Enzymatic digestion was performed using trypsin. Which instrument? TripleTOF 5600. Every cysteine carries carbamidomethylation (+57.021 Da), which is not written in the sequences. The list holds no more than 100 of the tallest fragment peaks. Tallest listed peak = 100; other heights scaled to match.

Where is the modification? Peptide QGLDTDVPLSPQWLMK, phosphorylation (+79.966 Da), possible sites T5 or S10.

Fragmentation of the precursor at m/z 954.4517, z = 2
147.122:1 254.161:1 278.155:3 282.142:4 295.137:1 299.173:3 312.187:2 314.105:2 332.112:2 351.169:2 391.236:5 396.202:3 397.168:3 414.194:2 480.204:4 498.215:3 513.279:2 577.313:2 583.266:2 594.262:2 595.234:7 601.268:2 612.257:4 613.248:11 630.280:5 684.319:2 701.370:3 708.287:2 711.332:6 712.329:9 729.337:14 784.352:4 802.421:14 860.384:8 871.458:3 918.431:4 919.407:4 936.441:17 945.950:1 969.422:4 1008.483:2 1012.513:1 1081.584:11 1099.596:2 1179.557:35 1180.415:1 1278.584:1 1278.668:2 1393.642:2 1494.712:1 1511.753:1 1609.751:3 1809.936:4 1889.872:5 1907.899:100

Ion evidence (b6 at 630.280, b7 at 729.337 and y9 at 1179.557) fits S10, not T5. The modified residue is S10: QGLDTDVPLS(ph)PQWLMK.

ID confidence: 99%
What each peak is: y2 (278.155), b3-NH3 (282.142), b3 (299.173), y3 (391.236), b4-NH3 (397.168), b4 (414.194), b5-NH3 (498.215), y4 (577.313), b6-H2O (612.257), b6-NH3 (613.248), b6 (630.280), b7-H2O (711.332), b7-NH3 (712.329), b7 (729.337), y6 (802.421), y7-H3PO4 (871.458), precursor-NH3²⁺ (945.950), y7 (969.422), b10-H3PO4 (1008.483), y9-H3PO4 (1081.584), y9 (1179.557), y11 (1393.642), y12 (1494.712), y13-H3PO4 (1511.753), y13 (1609.751), precursor (1907.899)